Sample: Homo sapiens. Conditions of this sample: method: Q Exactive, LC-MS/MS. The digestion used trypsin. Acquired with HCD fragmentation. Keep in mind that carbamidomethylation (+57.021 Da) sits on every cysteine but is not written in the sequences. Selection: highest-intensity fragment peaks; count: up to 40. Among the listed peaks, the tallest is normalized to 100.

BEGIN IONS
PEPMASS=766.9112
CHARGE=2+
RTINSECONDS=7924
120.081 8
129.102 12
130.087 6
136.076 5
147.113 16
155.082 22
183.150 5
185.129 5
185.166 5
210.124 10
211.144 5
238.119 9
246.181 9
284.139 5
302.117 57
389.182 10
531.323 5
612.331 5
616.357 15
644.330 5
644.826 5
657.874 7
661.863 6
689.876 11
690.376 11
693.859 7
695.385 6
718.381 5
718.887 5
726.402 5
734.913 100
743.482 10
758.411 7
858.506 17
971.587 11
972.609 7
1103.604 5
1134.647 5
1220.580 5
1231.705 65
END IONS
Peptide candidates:
1. PGM(ox)PYLDIVREVK (confidence 99%)
Mods: oxidation on M3
Calculated mass: 1531.8069 Da
Matched intensity: 81%
Cleavages seen: 10 of 12
Protein match: Delta-aminolevulinic acid dehydratase (ALAD, P13716)
Location: 253-265
Precursor neutral mass: 1531.808 Da
Annotated peaks:
ion	m/z
y1-18	129.102
y1-17	130.087
Y immonium	136.076
y1	147.113
b2	155.082
b3-64	238.119
y2	246.181
b3	302.117
y4	531.323
y10^2+	616.357
b11^2+	644.330
b11^2+ 13C	644.826
y11-64^2+	657.874
y11^2+	689.876
y11^2+ 13C	690.376
b12^2+	693.859
y12^2+	718.381
y12^2+ 13C	718.887
precursor-64^2+	734.913
y6	743.482
y7	858.506
y8	971.587
y9	1134.647
y10	1231.705